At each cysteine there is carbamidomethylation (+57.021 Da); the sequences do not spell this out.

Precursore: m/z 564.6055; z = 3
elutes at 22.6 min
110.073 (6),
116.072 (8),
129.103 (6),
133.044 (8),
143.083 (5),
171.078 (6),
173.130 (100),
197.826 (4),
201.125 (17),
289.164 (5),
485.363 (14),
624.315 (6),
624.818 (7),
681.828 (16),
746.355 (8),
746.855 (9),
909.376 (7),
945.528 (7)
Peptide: SLEDACAEAQRVNTK
ID confidence: probable
Other possibilities: -
Mods: only the fixed ones | Formula: C67H114N22O27S | Precursor mass error: +0.1 ppm | Explained intensity: 80% | Backbone bonds with an ion: 4 of 14 | Protein: Structural maintenance of chromosomes protein 2 (Smc2, Q8CG48) | Residues: 298-312 | Taxon: Mus musculus | Observed mass: 1690.795 Da
Fragment assignments: y(8)+ = 945.528, y(11)++ = 624.315, y(12)++ = 681.828, y(13)++ = 746.355, b(2)+ = 201.125, y(1)-H2O+ = 129.103, y(2)-NH3++ = 116.072, a(2)+ = 173.130, imm(C(cam)) = 133.044, y(11)++ M+1 = 624.818, y(13)++ M+1 = 746.855

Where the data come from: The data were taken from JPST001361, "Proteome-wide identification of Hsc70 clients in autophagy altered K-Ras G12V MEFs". Organism: Mus musculus. Sample details: strain: mouse embryonic fibroblasts, K-Ras G12V; material: cells; extract: Hsc70 co-immunoprecipitation. Digestion of the proteins employed trypsin. MS instrument: Q Exactive.